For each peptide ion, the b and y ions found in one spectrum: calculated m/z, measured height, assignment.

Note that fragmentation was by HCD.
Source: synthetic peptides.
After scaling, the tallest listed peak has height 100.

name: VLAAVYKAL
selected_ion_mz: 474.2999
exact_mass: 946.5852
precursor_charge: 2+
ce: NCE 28
mz_values: [132.102,203.139,213.160,284.197,297.186,331.234,355.234,368.224,424.766,454.302,494.297,593.366,617.366,664.403,735.440,816.498,848.524]
intensity_values: [5,4,82,24,2,26,11,2,3,3,32,23,2,37,100,3,14]
ann: ["y1","y2","b2","b3","y5++","y3","b4","y7++","y8++","b5","y4","y5","b6","y6","y7","b8","y8"]

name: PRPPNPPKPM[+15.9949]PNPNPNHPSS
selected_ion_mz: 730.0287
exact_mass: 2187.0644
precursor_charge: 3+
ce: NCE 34
mz_values: [193.082,254.161,281.658,290.135,427.194,442.759,491.285,530.744,562.310,564.803,638.289,652.788,659.362,670.351,775.898,881.446,884.510,949.976,967.963,1060.481,1128.598,1339.694]
intensity_values: [8,70,4,100,14,7,10,6,61,16,21,7,5,19,38,40,46,27,9,31,7,5]
ann: ["y2","b2","b5++","y3","y4","b8++","b9++","y10++","b5","b10++","y6","y12++","b6","b12++","b14++","b16++","b8","b17++","y18++","y10","b10","b12"]

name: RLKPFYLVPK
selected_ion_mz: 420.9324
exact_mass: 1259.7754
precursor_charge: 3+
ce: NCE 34
mz_values: [147.113,199.647,244.166,248.174,270.192,310.194,321.708,343.234,398.287,403.240,432.255,456.318,459.782,509.316,619.381,642.409,766.450,805.472,863.503,918.556,1017.624]
intensity_values: [22,1,100,10,10,1,5,10,41,20,2,5,24,5,6,10,3,8,1,7,2]
ann: ["y1","b3++","y2","b4++","b2","y5++","b5++","y3","b3","b6++","y7++","y4","b7++","b8++","y5","b5","y6","b6","y7","b7","b8"]